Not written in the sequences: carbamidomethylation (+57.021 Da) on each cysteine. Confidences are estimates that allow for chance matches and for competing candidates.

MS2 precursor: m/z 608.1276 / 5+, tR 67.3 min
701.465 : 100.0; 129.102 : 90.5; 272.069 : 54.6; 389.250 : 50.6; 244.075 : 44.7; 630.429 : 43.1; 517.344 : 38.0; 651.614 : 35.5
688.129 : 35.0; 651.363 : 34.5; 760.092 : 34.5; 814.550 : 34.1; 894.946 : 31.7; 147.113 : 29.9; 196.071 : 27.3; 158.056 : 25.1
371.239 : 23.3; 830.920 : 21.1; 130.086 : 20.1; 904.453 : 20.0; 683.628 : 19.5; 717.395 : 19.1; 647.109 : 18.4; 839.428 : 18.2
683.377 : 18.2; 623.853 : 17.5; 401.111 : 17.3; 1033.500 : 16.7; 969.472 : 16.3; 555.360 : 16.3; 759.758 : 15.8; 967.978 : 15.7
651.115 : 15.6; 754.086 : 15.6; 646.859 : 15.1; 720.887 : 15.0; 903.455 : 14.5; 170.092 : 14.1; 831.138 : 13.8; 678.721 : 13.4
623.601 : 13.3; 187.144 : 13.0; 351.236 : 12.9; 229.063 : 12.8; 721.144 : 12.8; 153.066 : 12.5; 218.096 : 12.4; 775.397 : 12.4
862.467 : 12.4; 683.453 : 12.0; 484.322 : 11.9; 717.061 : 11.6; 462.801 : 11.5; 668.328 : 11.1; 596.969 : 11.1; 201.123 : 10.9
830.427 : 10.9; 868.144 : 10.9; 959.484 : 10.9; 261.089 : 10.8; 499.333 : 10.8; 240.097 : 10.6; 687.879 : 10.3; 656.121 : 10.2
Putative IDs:
  [Carbamyl]-NMEQTIKDLQHRLDEAEQIALKGGKK - 90%
PTMs: carbamylation on the N-terminus; Mass error: +6.4 ppm; Matched intensity: 46%; Backbone bonds with an ion: 11 of 25; Measured neutral mass: 3035.602 Da; Order not fixed by the main ion series: M2-Q4, T5-I6, L9-Q18, G23-K25
Marked peaks:
y7	701.465
y1-H2O	129.102
b2-NH3	272.069
y4	389.250
y6	630.429
y5	517.344
y20³⁺ iso1	760.092
y8	814.550
y1	147.113
b1	158.056
y4-H2O	371.239
y1-NH3	130.086
y19³⁺ iso1	717.395
b3-NH3	401.111
y20³⁺	759.758
y22³⁺	831.138
y18³⁺	678.721
y7²⁺	351.236
y19³⁺	717.061

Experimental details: Species of origin: Homo sapiens. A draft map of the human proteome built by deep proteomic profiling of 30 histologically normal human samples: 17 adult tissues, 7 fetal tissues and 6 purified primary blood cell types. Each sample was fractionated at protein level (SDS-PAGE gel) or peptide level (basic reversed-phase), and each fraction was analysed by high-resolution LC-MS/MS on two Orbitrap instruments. Conditions of this sample: clinical group: histologically normal; time: fetal; material: heart; extract: basic reversed-phase peptide fractionation; method: basic reversed-phase fractionation, LTQ Orbitrap Elite; fraction: 27. Peptides were produced with trypsin as the protease. Fragmentation: HCD.